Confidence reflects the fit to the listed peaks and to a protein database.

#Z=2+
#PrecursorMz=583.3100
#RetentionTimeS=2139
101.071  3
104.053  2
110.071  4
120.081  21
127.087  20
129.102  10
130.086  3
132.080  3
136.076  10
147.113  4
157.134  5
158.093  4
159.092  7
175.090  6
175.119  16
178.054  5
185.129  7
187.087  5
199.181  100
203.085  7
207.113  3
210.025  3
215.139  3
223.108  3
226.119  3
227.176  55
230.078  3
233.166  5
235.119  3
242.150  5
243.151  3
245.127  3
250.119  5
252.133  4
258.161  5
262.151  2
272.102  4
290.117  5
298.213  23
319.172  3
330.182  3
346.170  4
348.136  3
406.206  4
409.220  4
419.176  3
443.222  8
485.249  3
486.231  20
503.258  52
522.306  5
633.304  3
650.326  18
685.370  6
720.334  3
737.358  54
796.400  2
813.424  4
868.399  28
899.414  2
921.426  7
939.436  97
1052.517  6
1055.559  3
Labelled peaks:
175.119	y1
319.172	y3
406.206	y4
503.258	y5
252.133	y5++
650.326	y6
737.358	y7
868.399	y8
939.436	y9
1052.517	y10
227.176	b2
298.213	b3
158.093	y1-NH3
485.249	y5-H2O
486.231	y5-NH3
633.304	y6-NH3
720.334	y7-NH3
921.426	y9-H2O
199.181	a2
157.134	internal IA-CO
175.090	internal AM-CO
185.129	internal IA
203.085	internal AM
245.127	internal FP
290.117	internal AMS
104.053	imm. M
120.081	imm. F
Best hit: IIAMSFPSSGR
Estimated confidence: high
Mods: none
Calculated mass: 1164.5961 Da
Mass error: +8.0 ppm
Explained intensity: 77%
Bonds covered: 9 of 10
Residues the ladder does not order: S9-G10

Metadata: This sample is of Homo sapiens origin. Sample details: material: ejaculated spermatozoa. The sample was digested using trypsin. Fragmentation technique: HCD.